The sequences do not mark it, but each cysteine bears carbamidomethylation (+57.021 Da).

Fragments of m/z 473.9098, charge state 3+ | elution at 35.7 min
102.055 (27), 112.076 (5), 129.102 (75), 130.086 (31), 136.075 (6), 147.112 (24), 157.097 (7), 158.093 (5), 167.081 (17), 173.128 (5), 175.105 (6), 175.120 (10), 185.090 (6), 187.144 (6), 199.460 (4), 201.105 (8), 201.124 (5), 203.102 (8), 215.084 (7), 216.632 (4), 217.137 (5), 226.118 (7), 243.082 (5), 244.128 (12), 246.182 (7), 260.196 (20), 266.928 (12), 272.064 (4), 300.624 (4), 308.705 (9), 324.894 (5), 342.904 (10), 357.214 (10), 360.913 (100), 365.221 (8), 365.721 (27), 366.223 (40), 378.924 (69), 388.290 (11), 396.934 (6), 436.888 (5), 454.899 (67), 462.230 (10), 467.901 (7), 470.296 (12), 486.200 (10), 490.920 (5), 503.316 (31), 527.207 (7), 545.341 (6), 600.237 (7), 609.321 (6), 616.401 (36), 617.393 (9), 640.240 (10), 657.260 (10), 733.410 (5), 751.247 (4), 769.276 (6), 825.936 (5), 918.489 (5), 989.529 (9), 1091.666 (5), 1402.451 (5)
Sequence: EMKDNGELDKLK, probability 90%
Chemical formula: C59H102N16O22S
Precursor error: +0.0 ppm
Matched intensity: 36%
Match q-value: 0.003
Protein match: High affinity arginine ABC transporter binding lipoprotein (BATR1942_10300, A0ABM5LZ24)
Position in protein: 236-247
Observed mass: 1418.708 Da
Assigned peaks: a1 (102.055), y1-H2O (129.102), y1-NH3 (130.086), y1 (147.112), b2-H2O (243.082), y2 (260.196), b5-H2O^2 (300.624), y5^2 (308.705), int(LDK) (357.214), y3 (388.290), precursor-H2O^3 (467.901), int(LDKL) (470.296), b4-H2O (486.200), y4 (503.316), b5-H2O (600.237), y5 (616.401), b6-H2O (657.260)

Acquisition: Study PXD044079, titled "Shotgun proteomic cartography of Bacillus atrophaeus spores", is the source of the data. The material is from Bacillus atrophaeus ATCC 9372. Conditions of this sample: strain: ATCC 9372; material: spores; extract: SDS-PAGE single band, trypsin digest. Digestion enzyme: trypsin. MS instrument: Q Exactive HF.